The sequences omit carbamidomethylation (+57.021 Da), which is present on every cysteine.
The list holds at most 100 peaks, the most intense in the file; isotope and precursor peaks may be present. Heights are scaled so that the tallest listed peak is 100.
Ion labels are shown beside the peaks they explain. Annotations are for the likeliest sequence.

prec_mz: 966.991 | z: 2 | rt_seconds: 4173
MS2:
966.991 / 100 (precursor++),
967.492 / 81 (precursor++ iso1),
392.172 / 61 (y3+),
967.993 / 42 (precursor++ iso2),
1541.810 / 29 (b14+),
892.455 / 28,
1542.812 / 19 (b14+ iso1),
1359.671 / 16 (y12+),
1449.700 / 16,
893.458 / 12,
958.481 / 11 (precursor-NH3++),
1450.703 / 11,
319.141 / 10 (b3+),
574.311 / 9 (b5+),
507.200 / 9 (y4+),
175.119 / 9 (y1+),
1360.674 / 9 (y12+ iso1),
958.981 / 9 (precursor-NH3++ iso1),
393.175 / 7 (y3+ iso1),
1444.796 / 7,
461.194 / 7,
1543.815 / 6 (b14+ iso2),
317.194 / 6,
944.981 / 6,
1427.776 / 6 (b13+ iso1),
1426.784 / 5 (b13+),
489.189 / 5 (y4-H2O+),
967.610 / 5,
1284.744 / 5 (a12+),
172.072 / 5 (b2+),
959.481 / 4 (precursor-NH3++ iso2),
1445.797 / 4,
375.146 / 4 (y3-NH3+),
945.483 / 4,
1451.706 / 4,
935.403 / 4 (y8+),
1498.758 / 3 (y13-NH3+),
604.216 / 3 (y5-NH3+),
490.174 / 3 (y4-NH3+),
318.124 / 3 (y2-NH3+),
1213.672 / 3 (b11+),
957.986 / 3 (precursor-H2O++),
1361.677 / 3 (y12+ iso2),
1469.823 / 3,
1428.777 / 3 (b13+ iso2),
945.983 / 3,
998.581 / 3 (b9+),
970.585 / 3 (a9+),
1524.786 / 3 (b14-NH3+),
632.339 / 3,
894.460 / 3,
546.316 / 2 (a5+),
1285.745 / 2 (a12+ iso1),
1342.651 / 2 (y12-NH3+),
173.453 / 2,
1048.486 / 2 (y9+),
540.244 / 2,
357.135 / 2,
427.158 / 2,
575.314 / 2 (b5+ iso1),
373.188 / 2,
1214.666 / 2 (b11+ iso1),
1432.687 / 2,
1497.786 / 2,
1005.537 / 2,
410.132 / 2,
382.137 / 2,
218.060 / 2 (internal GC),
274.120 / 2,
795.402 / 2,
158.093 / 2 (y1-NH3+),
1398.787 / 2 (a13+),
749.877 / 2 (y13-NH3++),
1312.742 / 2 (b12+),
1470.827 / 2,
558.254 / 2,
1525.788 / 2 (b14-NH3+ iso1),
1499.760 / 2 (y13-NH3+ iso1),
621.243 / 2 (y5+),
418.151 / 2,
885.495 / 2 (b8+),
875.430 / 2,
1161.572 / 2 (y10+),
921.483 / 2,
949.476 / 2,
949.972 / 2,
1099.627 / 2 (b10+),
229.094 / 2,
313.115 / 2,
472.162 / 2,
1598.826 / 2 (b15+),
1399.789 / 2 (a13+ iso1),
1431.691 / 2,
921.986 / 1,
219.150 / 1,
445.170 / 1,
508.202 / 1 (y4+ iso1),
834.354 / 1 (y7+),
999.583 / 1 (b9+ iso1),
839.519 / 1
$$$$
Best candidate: GNFVRPTLITNVNN(deam)GCR
Certainty: 0.99
Alternatives: -
Chemical formula: C81H133N27O26S
Bond coverage: 13 of 16
Measured neutral mass: 1931.967 Da
Residues whose order the peaks leave open: G1-N2, V4-R5, P6-T7

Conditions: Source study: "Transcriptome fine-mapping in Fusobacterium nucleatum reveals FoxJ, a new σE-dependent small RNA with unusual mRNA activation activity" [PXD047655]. Origin (species): Fusobacterium nucleatum subsp. nucleatum ATCC 23726. The peptides result from digestion with trypsin. Mass spectrometer: Orbitrap Fusion. Fragmentation method: HCD.